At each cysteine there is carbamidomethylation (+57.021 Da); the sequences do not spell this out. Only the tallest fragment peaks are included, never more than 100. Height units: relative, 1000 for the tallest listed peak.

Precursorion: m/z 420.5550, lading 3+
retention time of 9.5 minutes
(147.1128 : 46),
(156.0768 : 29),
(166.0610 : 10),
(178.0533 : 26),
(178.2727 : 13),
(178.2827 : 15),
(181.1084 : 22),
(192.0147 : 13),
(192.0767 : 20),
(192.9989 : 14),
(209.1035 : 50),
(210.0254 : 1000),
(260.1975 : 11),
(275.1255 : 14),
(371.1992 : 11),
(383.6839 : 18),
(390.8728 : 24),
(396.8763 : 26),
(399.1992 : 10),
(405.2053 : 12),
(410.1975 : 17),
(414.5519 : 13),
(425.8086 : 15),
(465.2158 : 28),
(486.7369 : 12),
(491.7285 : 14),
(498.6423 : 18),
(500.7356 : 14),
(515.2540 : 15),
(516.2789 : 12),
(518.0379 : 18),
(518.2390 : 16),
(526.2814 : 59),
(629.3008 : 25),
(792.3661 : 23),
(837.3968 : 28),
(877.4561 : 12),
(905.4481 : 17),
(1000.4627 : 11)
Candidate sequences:
1. AHTRNQEYLK 90%
Modified residues: none; Calculated monoisotopic mass: 1258.6418 Da; Error: +1.1 ppm; Backbone bonds with an ion: 5 of 9; Source protein: Centrosomal protein kizuna (KIZ, Q2M2Z5); Organism: Homo sapiens; Precursor neutral mass: 1258.643 Da; Order taken from the database: T3-E7
Identified fragments: 526.2814 [y8²⁺] | 209.1035 [b2] | 147.1128 [y1] | 837.3968 [b7] | 396.8763 [y9³⁺] | 181.1084 [a2] | 410.1975 [b7-H2O²⁺] | 491.7285 [b8-H2O²⁺] | 500.7356 [b8²⁺] | 414.5519 [p-H2O³⁺] | 1000.4627 [b8] | 260.1975 [y2]

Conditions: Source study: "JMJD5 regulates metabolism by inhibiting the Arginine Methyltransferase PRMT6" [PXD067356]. Species in the dataset: Homo sapiens and Mus musculus. Conditions of this sample: genotype: JMJD5 wild type. The peptides come from proteins digested with trypsin. Data were collected with HCD fragmentation on Orbitrap Fusion Lumos.